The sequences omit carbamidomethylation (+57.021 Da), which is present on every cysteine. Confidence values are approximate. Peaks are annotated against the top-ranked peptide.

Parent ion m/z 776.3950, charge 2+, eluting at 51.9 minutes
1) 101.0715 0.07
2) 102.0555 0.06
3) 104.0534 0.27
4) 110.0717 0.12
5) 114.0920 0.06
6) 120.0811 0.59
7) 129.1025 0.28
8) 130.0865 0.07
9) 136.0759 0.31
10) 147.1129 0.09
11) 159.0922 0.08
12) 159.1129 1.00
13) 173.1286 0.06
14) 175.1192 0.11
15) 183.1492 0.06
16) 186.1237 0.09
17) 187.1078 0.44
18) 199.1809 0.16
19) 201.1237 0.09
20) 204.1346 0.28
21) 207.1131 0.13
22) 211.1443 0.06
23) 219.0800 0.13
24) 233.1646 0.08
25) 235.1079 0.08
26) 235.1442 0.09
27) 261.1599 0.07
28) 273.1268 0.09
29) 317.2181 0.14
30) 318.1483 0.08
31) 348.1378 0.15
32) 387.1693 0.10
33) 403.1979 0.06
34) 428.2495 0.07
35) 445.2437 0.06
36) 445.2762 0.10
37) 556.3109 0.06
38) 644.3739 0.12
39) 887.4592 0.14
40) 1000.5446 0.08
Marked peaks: 101.0715 Imm-Q; 102.0555 Imm-E; 104.0534 Imm-M; 120.0811 Imm-F; 129.1025 y1-H2O; 130.0865 y1-NH3; 147.1129 y1; 159.1129 a2; 186.1237 y2-H2O; 187.1078 b2; 204.1346 y2; 207.1131 internal SF-CO; 219.0800 internal MS; 233.1646 internal FL-CO; 235.1079 internal SF; 261.1599 internal FL; 317.2181 y3; 318.1483 b3; 387.1693 b4-H2O; 428.2495 y4-NH3; 445.2762 y4; 556.3109 y5-NH3; 644.3739 y6; 887.4592 y8; 1000.5446 y9
Top candidate: SVMSFLNEAQQLGK
Confidence: almost certain, 99%
Modifications: none
Elemental formula: C67H110N18O22S
Monoisotopic mass: 1550.7763 Da
Error: -0.5 ppm
Intensity explained: 75%
Backbone bonds with an ion: 9 of 13
Order taken from the database: S1-V2, S4-F5, N7-E8, A9-Q10

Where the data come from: This one is from Macrostomum lignano. Experimental condition: strain: DV1. The protease used was trypsin. Fragment spectra were generated by HCD and measured on Q Exactive.